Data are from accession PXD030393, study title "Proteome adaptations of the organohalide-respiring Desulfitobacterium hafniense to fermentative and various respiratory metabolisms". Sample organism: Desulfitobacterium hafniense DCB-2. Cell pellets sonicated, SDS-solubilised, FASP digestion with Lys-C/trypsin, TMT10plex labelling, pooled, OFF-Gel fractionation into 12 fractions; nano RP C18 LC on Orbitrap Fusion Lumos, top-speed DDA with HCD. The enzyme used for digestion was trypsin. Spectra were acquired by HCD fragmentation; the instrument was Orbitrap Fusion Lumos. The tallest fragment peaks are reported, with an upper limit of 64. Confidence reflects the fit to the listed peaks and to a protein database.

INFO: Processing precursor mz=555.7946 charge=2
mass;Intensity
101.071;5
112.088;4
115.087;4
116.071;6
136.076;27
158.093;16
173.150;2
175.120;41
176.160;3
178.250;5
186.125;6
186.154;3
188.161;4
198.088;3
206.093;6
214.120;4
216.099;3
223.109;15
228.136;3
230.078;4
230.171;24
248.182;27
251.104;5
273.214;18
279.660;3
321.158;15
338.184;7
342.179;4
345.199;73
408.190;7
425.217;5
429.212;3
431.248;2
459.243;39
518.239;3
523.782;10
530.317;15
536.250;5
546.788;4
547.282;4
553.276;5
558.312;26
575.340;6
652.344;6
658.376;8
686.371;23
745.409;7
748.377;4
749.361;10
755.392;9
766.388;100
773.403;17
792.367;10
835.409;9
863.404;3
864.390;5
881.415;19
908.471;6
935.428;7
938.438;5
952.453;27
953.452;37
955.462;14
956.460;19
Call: (+229.16)-N(+0.98)NVQSYR, probability 99%
Modified residues: a TMT 6/10/11-plex tag on the N-terminus and deamidation on N1
Molecular formula: C44[13C]4H76N13[15N]O16
Protein: Methyl-accepting chemotaxis sensory transducer with Cache sensor (Dhaf_0079, B8FY43)
Species: Desulfitobacterium hafniense
Residues whose order the peaks leave open: none
Labelled peaks: 101.071 [immonium Q] | 112.088 [immonium R-NH3] | 136.076 [immonium Y] | 158.093 [y1-NH3] | 175.120 [y1] | 186.125 [int(NV-CO)] | 198.088 [int(QS-H2O)] | 214.120 [int(NV)] | 216.099 [int(QS)] | 223.109 [int(SY-CO)] | 228.136 [int(VQ)] | 230.171 [tag ion] | 251.104 [int(SY)] | 321.158 [y2-NH3] | 338.184 [y2] | 342.179 [int(NVQ)] | 345.199 [b1] | 408.190 [y3-NH3] | 425.217 [y3] | 429.212 [int(NVQS)] | 431.248 [a2] | 459.243 [b2] | 530.317 [a3] | 536.250 [y4-NH3] | 546.788 [p-H2O^2] | 547.282 [p-NH3^2] | 553.276 [y4] | 558.312 [b3] | 652.344 [y5] | 658.376 [a4] | 686.371 [b4] | 745.409 [a5] | 748.377 [y6-H2O] | 749.361 [y6-NH3] | 755.392 [b5-H2O] | 766.388 [y6] | 773.403 [b5]